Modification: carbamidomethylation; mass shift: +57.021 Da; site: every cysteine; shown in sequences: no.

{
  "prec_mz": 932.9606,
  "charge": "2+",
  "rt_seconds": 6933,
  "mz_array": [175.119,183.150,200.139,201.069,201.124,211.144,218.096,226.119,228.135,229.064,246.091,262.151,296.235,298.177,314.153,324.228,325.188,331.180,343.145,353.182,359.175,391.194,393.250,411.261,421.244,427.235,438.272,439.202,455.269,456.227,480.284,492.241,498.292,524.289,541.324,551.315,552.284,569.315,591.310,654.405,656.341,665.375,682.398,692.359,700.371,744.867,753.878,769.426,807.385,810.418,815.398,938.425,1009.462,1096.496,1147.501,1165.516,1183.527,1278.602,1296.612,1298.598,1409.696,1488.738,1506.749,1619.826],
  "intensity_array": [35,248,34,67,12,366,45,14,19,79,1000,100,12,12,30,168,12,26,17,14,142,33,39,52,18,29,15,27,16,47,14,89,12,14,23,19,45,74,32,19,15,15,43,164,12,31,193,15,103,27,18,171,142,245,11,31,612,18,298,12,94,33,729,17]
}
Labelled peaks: 175.119 -> y1 | 262.151 -> y2 | 391.194 -> y3 | 492.241 -> y4 | 591.310 -> y5 | 692.359 -> y6 | 807.385 -> y7 | 938.425 -> y8 | 1009.462 -> y9 | 1096.496 -> y10 | 1183.527 -> y11 | 1296.612 -> y12 | 1409.696 -> y13 | 1506.749 -> y14 | 753.878 -> y14 2+ | 1619.826 -> y15 | 810.418 -> y15 2+ | 246.091 -> b2 | 359.175 -> b3 | 456.227 -> b4 | 569.315 -> b5 | 682.398 -> b6 | 769.426 -> b7 | 1165.516 -> y11-H2O | 1278.602 -> y12-H2O | 1488.738 -> y14-H2O | 744.867 -> y14-H2O 2+ | 229.064 -> b2-NH3 | 439.202 -> b4-NH3 | 552.284 -> b5-NH3 | 665.375 -> b6-NH3 | 218.096 -> a2 | 331.180 -> a3 | 654.405 -> a6 | 183.150 -> int. IP-CO | 200.139 -> int. NI-CO | 201.124 -> int. LS | 211.144 -> int. IP | 228.135 -> int. NI | 324.228 -> int. IPL | 325.188 -> int. NIP | 411.261 -> int. PLLS | 438.272 -> int. NIPL | 498.292 -> int. PLLSS
Matches:
1. MNIPLLSSAMDTVTESR, probability 0.99
PTMs: none | Monoisotopic mass: 1863.9070 Da | Share of listed intensity explained: 93% | From protein: Inosine-5'-monophosphate dehydrogenase (guaB, A1AZL0) | Protein's organism: Paracoccus denitrificans | Neutral mass: 1863.907 Da

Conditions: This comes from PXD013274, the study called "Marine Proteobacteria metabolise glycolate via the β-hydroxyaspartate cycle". The sample analysed here came from Paracoccus denitrificans PD1222. The sample: strain: PD1222; material: cells; time: mid-exponential phase; extract: SDS lysate, tryptic peptides (SP3). Digestion enzyme: trypsin. Recorded on Q Exactive.